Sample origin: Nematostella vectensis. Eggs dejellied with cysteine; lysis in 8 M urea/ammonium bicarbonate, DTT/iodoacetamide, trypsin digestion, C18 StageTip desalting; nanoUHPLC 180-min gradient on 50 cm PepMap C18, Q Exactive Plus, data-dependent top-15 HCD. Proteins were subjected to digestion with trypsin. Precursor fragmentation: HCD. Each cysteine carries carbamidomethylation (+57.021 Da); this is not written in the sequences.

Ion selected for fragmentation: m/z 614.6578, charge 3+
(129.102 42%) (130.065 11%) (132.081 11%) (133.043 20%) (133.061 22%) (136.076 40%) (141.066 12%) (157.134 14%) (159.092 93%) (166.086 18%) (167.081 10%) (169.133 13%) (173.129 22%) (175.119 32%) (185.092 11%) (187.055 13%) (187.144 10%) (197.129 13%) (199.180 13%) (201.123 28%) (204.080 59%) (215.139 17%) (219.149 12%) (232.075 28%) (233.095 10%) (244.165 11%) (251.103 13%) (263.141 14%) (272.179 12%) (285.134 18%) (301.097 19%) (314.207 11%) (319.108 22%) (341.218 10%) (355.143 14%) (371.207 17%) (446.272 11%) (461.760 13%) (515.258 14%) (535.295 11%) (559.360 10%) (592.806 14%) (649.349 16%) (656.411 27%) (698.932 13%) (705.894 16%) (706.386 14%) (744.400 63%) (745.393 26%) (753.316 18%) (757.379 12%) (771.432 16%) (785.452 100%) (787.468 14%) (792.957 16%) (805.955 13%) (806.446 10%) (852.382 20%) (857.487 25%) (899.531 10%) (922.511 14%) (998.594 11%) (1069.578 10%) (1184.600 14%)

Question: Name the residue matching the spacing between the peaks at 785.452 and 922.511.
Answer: Gap 137.059: histidine (H), residue mass 137.059.

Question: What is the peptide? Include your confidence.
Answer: CASLLIDFHPELISAR
How sure: 99%
Lower-ranked matches: none

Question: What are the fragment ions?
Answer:
175.119,y1
446.272,y4
559.360,y5
785.452,y7
922.511,y8
461.760,y8^2
1069.578,y9
535.295,y9^2
1184.600,y10
592.806,y10^2
649.349,y11^2
705.894,y12^2
805.955,y14^2
232.075,b2
319.108,b3
301.097,b3-H2O
133.043,a1
204.080,a2
314.207,internal SLL

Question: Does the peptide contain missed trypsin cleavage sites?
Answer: Zero.

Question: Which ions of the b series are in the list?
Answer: b2 and b3.

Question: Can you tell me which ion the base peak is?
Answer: That peak, m/z 785.452, is y7: the last 7 residues (PELISAR), charge 1+.